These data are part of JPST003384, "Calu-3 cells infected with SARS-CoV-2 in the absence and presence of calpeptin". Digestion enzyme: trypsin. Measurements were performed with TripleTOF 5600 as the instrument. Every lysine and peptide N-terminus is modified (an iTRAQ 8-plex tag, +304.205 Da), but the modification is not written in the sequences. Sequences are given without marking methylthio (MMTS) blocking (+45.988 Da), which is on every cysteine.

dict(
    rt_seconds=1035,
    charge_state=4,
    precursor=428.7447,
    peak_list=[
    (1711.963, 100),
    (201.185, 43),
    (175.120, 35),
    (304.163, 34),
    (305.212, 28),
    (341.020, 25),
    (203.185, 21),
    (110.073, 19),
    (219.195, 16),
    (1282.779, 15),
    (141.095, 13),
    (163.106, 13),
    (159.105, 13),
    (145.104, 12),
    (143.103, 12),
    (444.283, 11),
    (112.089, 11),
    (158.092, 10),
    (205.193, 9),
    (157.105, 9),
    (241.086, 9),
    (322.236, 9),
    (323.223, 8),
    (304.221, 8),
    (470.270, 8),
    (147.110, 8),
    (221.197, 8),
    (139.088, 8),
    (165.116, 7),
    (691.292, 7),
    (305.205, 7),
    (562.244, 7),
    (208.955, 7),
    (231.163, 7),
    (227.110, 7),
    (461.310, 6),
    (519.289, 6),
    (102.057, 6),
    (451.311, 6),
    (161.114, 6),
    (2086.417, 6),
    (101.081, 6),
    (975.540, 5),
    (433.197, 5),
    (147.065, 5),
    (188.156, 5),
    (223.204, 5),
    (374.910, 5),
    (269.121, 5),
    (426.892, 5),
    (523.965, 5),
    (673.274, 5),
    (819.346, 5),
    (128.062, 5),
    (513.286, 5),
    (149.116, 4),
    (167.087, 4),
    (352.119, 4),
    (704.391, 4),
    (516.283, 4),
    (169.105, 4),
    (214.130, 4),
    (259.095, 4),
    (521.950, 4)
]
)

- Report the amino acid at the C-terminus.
  R = arginine.

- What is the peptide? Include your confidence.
  RKQEEEER (confident, 98%)

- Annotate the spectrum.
  - 158.09: y1-NH3+
- 175.12: y1+
- 231.16: b1++
- 304.16: y2+
- 305.21: tag ion
- 433.20: y3+
- 461.31: b1+
- 470.27: b6+++
- 513.29: b7+++
- 562.24: y4+
- 673.27: y5-H2O+
- 691.29: y5+
- 819.35: y6+
- 1711.96: parent+

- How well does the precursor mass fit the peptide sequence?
  Expected m/z 428.7441; deviation +1.3 ppm.

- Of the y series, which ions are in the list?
  y1, y2, y3, y4, y5 and y6.

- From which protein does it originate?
  Unconventional myosin-VI (MYO6, Q9UM54), residues 964 to 971.

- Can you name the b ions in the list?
  b1, b6 and b7.